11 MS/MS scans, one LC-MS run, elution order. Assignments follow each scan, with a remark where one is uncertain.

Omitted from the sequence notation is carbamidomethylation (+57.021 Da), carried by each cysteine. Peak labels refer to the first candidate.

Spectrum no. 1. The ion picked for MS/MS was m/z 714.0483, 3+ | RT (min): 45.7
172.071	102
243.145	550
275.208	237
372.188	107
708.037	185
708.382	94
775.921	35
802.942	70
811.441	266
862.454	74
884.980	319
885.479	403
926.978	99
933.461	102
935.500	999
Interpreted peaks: 172.071 b3 | 275.208 y2 | 372.188 b5 | 708.037 precursor-H2O 3+ | 708.382 precursor-NH3 3+ | 775.921 y13 2+ | 811.441 y14 2+ | 884.980 y15 2+ | 885.479 y15 2+ iso1 | 926.978 y16-NH3 2+ | 933.461 b18 2+ | 935.500 y16 2+
Top candidate: GGGVTFAARPQDHSQKLN[Deamidated]KK - favoured; or GGGVTFAARPQDHSQ[Deamidated]KLNKK - outside chance; or GGGVTFAARPQ[Deamidated]DHSQKLNKK - outside chance
These differ only in where the modification sits.

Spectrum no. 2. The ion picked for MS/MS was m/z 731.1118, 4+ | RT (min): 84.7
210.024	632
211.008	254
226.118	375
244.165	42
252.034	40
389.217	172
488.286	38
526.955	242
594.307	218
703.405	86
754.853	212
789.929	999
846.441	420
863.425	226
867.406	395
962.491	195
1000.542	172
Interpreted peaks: 594.307 y11 2+ | 703.405 y7 | 754.853 b14 2+ | 863.425 y8 | 867.406 b16 2+ | 962.491 y9
Top candidate: SLQHGSDNQKPQTSPQPQVCGSIIDAK via the M+1 peak - uncertain

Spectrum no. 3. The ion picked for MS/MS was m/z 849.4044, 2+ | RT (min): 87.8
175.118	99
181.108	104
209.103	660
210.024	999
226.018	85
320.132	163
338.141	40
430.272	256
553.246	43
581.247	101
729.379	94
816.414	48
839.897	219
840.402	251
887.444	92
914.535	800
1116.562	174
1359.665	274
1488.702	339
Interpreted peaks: 175.118 y1 | 181.108 a2 | 209.103 b2 | 320.132 b3-H2O | 338.141 b3 | 430.272 y4 | 553.246 a5 | 581.247 b5 | 729.379 y7 | 816.414 y8 | 839.897 precursor-H2O 2+ | 840.402 precursor-NH3 2+ | 887.444 y9 | 1116.562 y11 | 1359.665 y13 | 1488.702 y14
Top candidate: HAEGWTQASPSDAIAR via the M+1 peak - secure
PTMs: none
Calculated mass: 1695.7965 Da
Share of listed intensity explained: 61%

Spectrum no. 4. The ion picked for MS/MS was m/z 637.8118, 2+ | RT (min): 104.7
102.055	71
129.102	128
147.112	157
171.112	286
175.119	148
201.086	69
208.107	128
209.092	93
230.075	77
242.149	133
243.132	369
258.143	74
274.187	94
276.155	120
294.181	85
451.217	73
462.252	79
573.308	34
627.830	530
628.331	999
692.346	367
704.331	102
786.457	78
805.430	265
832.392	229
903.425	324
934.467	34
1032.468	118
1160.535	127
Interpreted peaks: 102.055 imm(E) | 171.112 b2 | 175.119 y1 | 242.149 b3 | 274.187 y2 | 704.331 y5 | 832.392 y6 | 903.425 y7 | 1032.468 y8 | 1160.535 y10
Top candidate: LGAEAQDEWVR via the M+1 peak - secure
PTMs: none
Calculated mass: 1272.6099 Da
Share of listed intensity explained: 30%

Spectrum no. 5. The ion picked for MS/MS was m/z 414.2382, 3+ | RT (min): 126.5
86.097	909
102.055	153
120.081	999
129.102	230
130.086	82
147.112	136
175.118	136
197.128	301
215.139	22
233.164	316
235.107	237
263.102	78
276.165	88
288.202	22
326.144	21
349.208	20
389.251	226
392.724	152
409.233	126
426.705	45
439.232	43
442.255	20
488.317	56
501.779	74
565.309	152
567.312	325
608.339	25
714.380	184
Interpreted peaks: 86.097 imm(L/I) | 102.055 imm(E) | 175.118 y1 | 276.165 y2 | 326.144 b3 | 389.251 y3 | 439.232 b4 | 488.317 y4
Top candidate: STHILAEVLTR via the M+1 peak - probable
PTMs: none
Calculated mass: 1238.6983 Da
Share of listed intensity explained: 32%

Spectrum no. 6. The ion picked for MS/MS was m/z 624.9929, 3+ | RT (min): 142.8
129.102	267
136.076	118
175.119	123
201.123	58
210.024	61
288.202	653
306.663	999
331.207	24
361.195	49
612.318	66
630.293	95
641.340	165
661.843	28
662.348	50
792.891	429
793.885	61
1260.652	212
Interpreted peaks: 175.119 y1 | 288.202 y2 | 306.663 b5 2+ | 612.318 b5 | 661.843 b12 2+ | 662.348 b12 2+ iso1 | 792.891 b14 2+ | 1260.652 y11
Top candidate: SRRPDPLAQVSDFDIR via the M+1 peak - probable
PTMs: none
Calculated mass: 1870.9650 Da
Share of listed intensity explained: 74%

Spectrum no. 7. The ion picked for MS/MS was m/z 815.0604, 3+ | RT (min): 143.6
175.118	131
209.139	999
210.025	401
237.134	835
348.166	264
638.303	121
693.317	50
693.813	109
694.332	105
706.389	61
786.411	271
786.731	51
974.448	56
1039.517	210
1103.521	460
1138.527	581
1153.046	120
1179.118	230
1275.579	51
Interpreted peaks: 175.118 y1 | 209.139 a2 | 237.134 b2 | 348.166 b3-H2O | 638.303 y10 2+ | 693.317 y11-H2O 2+ | 693.813 y11-NH3 2+ | 706.389 b6 | 1039.517 b9 | 1103.521 y18 2+ | 1138.527 y9 | 1153.046 y19 2+ | 1275.579 y10
Top candidate: HVEIQVFADQHGNCLYLNER via the M+1 peak - probable
PTMs: only the fixed ones
Calculated mass: 2441.1546 Da
Share of listed intensity explained: 78%

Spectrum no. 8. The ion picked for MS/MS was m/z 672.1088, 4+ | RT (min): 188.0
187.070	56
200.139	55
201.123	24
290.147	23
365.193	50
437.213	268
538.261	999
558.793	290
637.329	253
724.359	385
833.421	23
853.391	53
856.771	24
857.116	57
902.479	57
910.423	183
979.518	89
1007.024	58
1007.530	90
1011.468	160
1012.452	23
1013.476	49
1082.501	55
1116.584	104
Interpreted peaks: 187.070 internal-EG | 201.123 internal-VT | 290.147 y2 | 437.213 y3 | 538.261 y4 | 637.329 y5 | 724.359 y6 | 910.423 y8 | 1011.468 y9 | 1082.501 y10
Top candidate: VAEGEYLKIEKLEVATGESVTFDR via the M+2 peak - probable
PTMs: none
Calculated mass: 2682.3752 Da
Share of listed intensity explained: 70%

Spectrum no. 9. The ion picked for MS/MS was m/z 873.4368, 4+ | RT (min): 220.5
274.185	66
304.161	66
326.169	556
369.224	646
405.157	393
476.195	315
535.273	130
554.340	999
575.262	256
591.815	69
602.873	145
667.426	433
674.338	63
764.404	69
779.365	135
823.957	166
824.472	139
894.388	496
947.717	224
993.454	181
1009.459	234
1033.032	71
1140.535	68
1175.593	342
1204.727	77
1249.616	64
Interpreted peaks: 304.161 y2 | 535.273 b9 2+ | 591.815 b10 2+ | 779.365 y6 | 894.388 y7 | 993.454 y8 | 1140.535 y9 | 1175.593 b21 2+
Top candidate: AKQFEHTNLIIELGQHGFSQAFVDNFVDER via the M+1 peak - uncertain

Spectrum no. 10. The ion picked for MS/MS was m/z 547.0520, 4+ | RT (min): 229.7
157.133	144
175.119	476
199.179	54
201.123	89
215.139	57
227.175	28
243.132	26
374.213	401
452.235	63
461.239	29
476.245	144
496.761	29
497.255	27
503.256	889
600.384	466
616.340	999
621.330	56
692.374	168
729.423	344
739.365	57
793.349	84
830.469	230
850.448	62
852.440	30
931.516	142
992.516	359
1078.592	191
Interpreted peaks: 175.119 y1 | 199.179 a2 | 215.139 internal-TL | 227.175 b2 | 243.132 internal-LE | 374.213 y3 | 452.235 b10-H2O 2+ | 461.239 b10 2+ | 496.761 b11 2+ | 503.256 y4 | 616.340 y5 | 621.330 b6 | 692.374 b7 | 729.423 y6 | 830.469 y7 | 850.448 b9 | 931.516 y8 | 992.516 b11 | 1078.592 y9
Top candidate: IIHAADATGAAIFTTLLEQAR via the M+2 peak - secure
PTMs: none
Calculated mass: 2182.1746 Da
Share of listed intensity explained: 82%

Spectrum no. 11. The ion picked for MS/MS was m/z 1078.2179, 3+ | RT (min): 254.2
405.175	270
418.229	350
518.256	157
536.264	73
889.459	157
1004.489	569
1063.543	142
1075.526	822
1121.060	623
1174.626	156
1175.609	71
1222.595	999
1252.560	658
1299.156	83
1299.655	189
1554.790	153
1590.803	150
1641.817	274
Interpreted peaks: 405.175 b4-H2O | 418.229 y4 | 518.256 b5-H2O | 536.264 b5 | 889.459 y8 | 1004.489 y9 | 1075.526 y10 | 1222.595 y11 | 1299.156 y24 2+ | 1299.655 y24 2+ iso1 | 1554.790 b14 | 1590.803 y15 | 1641.817 b15
Top candidate: SATYLVSLLDSKFESPASLFADEQTIEAAK via the M+1 peak - probable
PTMs: none
Calculated mass: 3230.6235 Da
Share of listed intensity explained: 72%

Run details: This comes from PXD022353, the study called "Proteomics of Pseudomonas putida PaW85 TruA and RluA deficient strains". Sample source (organism): Pseudomonas putida KT2440. Enzyme: trypsin. Instrument of acquisition: LTQ Orbitrap XL.